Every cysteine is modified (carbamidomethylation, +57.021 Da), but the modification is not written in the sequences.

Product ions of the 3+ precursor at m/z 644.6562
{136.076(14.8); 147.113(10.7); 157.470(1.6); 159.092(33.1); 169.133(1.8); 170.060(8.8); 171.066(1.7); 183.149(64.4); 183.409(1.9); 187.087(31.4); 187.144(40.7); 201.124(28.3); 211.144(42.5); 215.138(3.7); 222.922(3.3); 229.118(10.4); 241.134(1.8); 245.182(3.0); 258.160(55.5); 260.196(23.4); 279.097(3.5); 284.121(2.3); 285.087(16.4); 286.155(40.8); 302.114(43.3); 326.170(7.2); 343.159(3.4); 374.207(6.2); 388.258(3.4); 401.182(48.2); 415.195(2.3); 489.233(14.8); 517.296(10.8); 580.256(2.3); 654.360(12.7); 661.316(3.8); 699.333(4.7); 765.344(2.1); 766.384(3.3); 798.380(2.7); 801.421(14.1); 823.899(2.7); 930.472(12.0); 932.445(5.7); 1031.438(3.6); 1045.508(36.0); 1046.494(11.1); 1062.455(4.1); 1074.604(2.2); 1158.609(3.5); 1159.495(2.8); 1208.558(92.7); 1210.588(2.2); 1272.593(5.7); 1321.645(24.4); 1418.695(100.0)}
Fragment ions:
147.113 → y1 +K
260.196 → y2 +I
388.258 → y3 +Q
517.296 → y4 +E
654.360 → y5 +H
801.421 → y6 +F
930.472 → y7 +E
1045.508 → y8 +D
1208.558 → y9 +Y
1321.645 → y10 +L
661.316 → y10++
1418.695 → y11 +P
766.384 → y12++ +L
823.899 → y13++ +D
286.155 → b2 +VW
401.182 → b3 +D
699.333 → b11-H2O++
258.160 → a2
183.149 → int(LP-CO)
201.124 → int(DL-CO)
211.144 → int(LP)
229.118 → int(DL)
279.097 → int(YD)
302.114 → int(WD)
326.170 → int(DLP)
374.207 → int(PLY)
415.195 → int(WDL)
489.233 → int(PLYD)
765.344 → int(PLYDEF)
136.076 → imm(Y)
159.092 → imm(W)
Top candidate: VWDLPLYDEFHEQIK (98%)
Chemical formula: C92H130N20O26
Mass error: +0.1 ppm
Share of listed intensity explained: 82%
Organism: Nitrososphaera viennensis

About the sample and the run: Organism(s): Nitrososphaera viennensis EN76. Sample conditions: strain: EN76; material: cells; treatment: copper limitation (TETA chelator); time: 13 days; extract: TRIzol protein extract. The digestion used trypsin. Spectra were acquired on Q Exactive Plus. Peaks come from MaxQuant's processed lists, in which most multiply charged fragments are given as 1+.